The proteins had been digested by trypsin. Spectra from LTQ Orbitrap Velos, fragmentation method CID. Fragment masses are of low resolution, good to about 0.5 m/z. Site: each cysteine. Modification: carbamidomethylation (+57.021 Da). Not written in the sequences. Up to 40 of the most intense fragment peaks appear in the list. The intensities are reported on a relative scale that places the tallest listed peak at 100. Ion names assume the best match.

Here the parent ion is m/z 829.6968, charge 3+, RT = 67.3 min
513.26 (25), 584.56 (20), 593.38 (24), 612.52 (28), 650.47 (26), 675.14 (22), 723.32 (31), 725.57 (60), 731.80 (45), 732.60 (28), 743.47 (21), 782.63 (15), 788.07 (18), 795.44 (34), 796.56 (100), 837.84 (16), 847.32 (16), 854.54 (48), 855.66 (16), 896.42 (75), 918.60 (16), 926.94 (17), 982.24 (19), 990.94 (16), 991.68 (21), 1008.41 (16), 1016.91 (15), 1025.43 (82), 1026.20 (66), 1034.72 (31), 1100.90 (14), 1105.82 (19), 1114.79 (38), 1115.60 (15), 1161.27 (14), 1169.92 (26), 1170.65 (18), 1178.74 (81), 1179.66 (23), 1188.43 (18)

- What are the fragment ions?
  795.44,y6
896.42,y7 +T
1025.43,y8 +E
1188.43,y9 +Y
513.26,b4
612.52,b5 +V
725.57,b6 +L
854.54,b7 +E
593.38,b10++ +DSE
650.47,b11++ +N
731.80,b12++ +Y
796.56,b13++ +E
847.32,b14++ +T
926.94,b15++ +C
990.94,b16++ +Q
1034.72,b17++ +S
1114.79,b18++ +C
1178.74,b19++ +Q
1008.41,y8-NH3
584.56,b10-H2O++ or a5
855.66,b7 isotope

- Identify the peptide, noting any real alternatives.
  IRQDVLEDSENYETCQSCQI (0.99)

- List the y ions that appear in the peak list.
  y6, y7, y8 and y9.